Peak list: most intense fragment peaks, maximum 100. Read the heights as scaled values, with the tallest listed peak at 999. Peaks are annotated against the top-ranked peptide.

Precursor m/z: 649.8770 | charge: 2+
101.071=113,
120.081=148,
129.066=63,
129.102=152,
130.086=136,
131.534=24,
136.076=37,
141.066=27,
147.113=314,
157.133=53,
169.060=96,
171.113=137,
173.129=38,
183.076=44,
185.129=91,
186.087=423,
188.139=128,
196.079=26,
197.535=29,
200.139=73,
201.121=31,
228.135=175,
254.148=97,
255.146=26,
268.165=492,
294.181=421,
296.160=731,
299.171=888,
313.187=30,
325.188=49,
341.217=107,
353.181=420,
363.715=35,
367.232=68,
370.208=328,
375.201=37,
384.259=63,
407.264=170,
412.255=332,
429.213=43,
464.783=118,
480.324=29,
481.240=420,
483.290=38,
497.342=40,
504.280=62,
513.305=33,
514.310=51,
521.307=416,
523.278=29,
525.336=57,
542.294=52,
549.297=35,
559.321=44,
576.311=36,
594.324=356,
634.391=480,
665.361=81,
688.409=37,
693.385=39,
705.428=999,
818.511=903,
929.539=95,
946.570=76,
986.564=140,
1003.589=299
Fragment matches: 147.113 (y1 +K) | 294.181 (y2 +F) | 407.264 (y3 +L) | 521.307 (y4 +N) | 634.391 (y5 +L) | 705.428 (y6 +A) | 818.511 (y7 +L) | 946.570 (y8 +Q) | 1003.589 (y9 +G) | 183.076 (b2 +[Gln->pyro-Glu]-QA) | 296.160 (b3 +I) | 353.181 (b4 +G) | 481.240 (b5 +Q) | 594.324 (b6 +L) | 665.361 (b7 +A) | 129.102 (y1-H2O) | 130.086 (y1-NH3) | 504.280 (y4-NH3) | 929.539 (y8-NH3) | 986.564 (y9-NH3) | 576.311 (b6-H2O) | 268.165 (a3) | 325.188 (a4) | 157.133 (internal AI-CO) | 171.113 (internal IG) | 185.129 (internal AI) | 186.087 (internal GQ) | 200.139 (internal LN-CO) | 228.135 (internal LN) | 299.171 (internal IGQ) | 313.187 (internal QLA) | 341.217 (internal LNL) | 370.208 (internal AIGQ) | 375.201 (internal NLF) | 412.255 (internal IGQL) | 101.071 (Q immonium) | 120.081 (F immonium)
Putative peptide: [Gln->pyro-Glu]-QAIGQLALNLFK
Estimated confidence: near certain
PTMs: cyclisation to pyroglutamate on the N-terminus
Theoretical neutral mass: 1297.7394 Da
Mass error: +0.0 ppm
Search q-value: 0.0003
Order not shown by the fragments: Q1-A2

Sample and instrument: Digested with trypsin.